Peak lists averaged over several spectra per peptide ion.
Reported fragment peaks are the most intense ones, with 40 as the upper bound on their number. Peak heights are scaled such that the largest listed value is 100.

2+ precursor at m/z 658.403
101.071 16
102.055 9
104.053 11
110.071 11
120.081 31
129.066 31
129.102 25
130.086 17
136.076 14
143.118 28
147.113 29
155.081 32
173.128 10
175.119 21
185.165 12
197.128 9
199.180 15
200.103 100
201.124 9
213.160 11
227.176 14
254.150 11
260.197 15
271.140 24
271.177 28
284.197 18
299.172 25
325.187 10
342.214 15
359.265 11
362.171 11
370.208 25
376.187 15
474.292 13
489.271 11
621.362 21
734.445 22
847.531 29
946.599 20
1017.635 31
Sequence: GAAVAVLIFDVLK
Est. probability: 99%
Chemical formula: C63H106N14O16
Calculated mass: 1314.7911 Da
Matched intensity: 76%
Bond coverage: 11 of 12
Peak annotations: 147.113 y1 +K; 260.197 y2 +L; 359.265 y3 +V; 474.292 y4 +D; 621.362 y5 +F; 734.445 y6 +I; 847.531 y7 +L; 946.599 y8 +V; 1017.635 y9 +A; 129.066 b2 +GA; 200.103 b3 +A; 299.172 b4 +V; 370.208 b5 +A; 129.102 y1-H2O; 130.086 y1-NH3; 101.071 a2; 271.177 a4; 342.214 a5; 185.165 VL-CO internal; 199.180 LI-CO internal; 213.160 VL internal; 227.176 LI internal; 284.197 AVL internal; 362.171 FDV internal; 376.187 IFD internal; 489.271 LIFD internal; 120.081 imm. F

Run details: Biological source: Escherichia coli. Fragmentation used: HCD.